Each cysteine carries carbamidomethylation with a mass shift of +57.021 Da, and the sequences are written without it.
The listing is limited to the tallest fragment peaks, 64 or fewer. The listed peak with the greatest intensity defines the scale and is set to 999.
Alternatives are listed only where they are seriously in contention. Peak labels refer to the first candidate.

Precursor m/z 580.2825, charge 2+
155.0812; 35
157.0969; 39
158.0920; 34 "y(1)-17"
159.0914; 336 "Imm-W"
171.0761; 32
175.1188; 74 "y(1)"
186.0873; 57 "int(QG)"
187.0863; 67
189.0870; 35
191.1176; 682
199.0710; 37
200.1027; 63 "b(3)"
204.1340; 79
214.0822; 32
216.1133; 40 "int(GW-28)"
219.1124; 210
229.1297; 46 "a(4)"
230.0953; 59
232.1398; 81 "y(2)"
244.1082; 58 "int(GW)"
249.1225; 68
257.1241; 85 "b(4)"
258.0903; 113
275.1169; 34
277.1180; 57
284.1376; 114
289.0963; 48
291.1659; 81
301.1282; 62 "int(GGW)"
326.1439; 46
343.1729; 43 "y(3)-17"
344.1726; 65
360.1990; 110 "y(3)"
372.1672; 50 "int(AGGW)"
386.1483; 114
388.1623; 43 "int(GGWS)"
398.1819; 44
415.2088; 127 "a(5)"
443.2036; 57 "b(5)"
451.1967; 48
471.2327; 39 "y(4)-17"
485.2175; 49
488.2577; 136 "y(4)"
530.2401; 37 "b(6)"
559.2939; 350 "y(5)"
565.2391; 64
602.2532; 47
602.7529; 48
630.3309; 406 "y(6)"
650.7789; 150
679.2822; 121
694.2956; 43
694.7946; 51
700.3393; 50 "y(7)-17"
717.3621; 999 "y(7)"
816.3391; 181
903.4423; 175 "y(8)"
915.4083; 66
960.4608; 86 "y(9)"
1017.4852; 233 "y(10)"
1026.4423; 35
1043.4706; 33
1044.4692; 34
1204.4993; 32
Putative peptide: AAGGWSAAQQGR
Estimated probability: 99%
Modifications: none | Calculated monoisotopic mass: 1158.5530 Da | Explained intensity: 56% | Bonds covered: 10 of 11 | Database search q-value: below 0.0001 | Protein's organism: Ruegeria pomeroyi | Neutral mass: 1158.550 Da | Order not shown by the fragments: none
Likely interfering peptide: AFESPCQVHNNCSGK (3+), giving 204.1340 (y(2)); 219.1124 (b(2)); 291.1659 (y(3)); 451.1967 (y(4)); 565.2391 (y(5)); 679.2822 (y(6)); 816.3391 (y(7)); 915.4083 (y(8)); 1043.4706 (y(9))

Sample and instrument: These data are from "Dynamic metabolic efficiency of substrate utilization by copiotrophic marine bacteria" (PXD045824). Species listed for the study: Alteromonas macleodii and Ruegeria pomeroyi DSS-3. Sample conditions: strain: DSS-3; material: cells; medium: acetate. Protein digestion was performed with trypsin. What were the spectra measured on? Orbitrap Fusion.